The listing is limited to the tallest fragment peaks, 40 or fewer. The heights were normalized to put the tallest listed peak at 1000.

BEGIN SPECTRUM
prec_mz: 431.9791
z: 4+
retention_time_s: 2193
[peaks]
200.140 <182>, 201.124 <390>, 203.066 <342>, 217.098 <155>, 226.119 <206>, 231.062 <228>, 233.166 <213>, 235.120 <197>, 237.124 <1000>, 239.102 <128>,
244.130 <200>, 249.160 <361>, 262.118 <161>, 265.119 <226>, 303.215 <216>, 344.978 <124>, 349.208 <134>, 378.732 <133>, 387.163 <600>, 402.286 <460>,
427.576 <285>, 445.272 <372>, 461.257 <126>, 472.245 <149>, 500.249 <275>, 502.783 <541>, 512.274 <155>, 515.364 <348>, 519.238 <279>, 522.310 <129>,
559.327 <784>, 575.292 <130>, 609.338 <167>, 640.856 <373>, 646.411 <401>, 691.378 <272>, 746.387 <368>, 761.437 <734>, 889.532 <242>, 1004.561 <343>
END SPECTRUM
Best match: DDLTYLDKDMLVKR, probability 99%
PTMs: none
Formula: C75H125N19O25S
Calculated mass: 1723.8815 Da
Mass error: +3.4 ppm
Explained intensity: 63%
Precursor neutral mass: 1723.887 Da
Residues the ladder does not order: K13-R14
Fragment ions: a2 = 203.066 | b2 = 231.062 | TY-CO internal = 237.124 | DK internal = 244.130 | TY internal = 265.119 | y2 = 303.215 | y3 = 402.286 | y10^3 = 427.576 | y7^2 = 445.272 | y11^3 = 461.257 | LDKD internal = 472.245 | y8^2 = 502.783 | y4 = 515.364 | y9^2 = 559.327 | y10^2 = 640.856 | y5 = 646.411 | y11^2 = 691.378 | y6 = 761.437 | y7 = 889.532 | y8 = 1004.561

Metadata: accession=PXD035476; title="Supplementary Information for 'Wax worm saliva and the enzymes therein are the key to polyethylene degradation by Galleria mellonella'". The sample is from Galleria mellonella. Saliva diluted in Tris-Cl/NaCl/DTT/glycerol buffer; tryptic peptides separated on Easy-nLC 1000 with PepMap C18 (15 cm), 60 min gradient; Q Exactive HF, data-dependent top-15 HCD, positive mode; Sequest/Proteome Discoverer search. The digest was prepared with trypsin. Measured on Q Exactive HF.